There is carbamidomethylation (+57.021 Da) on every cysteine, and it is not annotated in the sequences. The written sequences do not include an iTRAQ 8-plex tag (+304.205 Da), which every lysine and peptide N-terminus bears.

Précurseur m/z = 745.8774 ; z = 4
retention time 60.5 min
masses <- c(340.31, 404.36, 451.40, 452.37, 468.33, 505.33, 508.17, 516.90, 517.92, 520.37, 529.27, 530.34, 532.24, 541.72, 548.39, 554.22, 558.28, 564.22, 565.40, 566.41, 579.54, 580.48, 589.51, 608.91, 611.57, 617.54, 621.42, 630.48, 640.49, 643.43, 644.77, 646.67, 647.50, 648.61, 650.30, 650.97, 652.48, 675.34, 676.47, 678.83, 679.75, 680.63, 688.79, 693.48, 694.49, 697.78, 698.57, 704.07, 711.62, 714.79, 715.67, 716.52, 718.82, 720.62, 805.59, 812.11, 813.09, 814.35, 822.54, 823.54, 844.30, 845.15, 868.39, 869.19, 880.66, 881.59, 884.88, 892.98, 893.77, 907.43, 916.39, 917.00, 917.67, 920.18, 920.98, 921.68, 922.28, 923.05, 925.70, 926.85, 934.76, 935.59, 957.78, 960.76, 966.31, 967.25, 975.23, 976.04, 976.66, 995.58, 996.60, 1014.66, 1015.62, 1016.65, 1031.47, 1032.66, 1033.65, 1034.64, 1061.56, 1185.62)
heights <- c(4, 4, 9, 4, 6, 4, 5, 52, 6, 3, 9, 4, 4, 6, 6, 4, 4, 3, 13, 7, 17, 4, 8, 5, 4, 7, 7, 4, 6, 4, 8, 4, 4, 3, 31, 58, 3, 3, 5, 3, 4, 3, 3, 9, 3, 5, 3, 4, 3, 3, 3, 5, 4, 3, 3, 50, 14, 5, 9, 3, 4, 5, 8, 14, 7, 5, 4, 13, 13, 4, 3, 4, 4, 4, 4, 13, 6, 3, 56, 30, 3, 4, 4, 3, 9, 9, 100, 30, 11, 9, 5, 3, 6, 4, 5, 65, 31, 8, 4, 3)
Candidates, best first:
- M(+15.99)APHNEDTSGDFLNVPLEQNK (99%)
PTMs: oxidation on M1; Monoisotopic mass: 2979.4858 Da; Precursor error: -1.8 ppm; Share of listed intensity explained: 43%; Cleavages seen: 9 of 20; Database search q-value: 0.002; From protein: Ofd1 centriole and centriolar satellite protein (Ofd1, A0A8I6AA62); Position in protein: 579-599; Observed mass: 2979.480 Da; Residues whose order the peaks leave open: M1-F12
Assigned peaks: 451.40 -> y1; 505.33 -> b2-H2O; 516.90 -> y6 2+; 548.39 -> y2-NH3; 565.40 -> y2; 676.47 -> y3-NH3; 693.48 -> y3; 694.49 -> y3 M+1; 812.11 -> b12 2+; 822.54 -> y4; 823.54 -> y4 M+1; 868.39 -> b13 2+; 925.70 -> b14 2+; 935.59 -> y5; 975.23 -> b15 2+; 1032.66 -> y6; 1033.65 -> y6 M+1

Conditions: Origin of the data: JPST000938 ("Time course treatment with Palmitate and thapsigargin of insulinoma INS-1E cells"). Species: Rattus rattus. Peptides were generated by digestion with trypsin. Instrument: LTQ Orbitrap Velos, CID. Fragment tolerance: 0.5 m/z.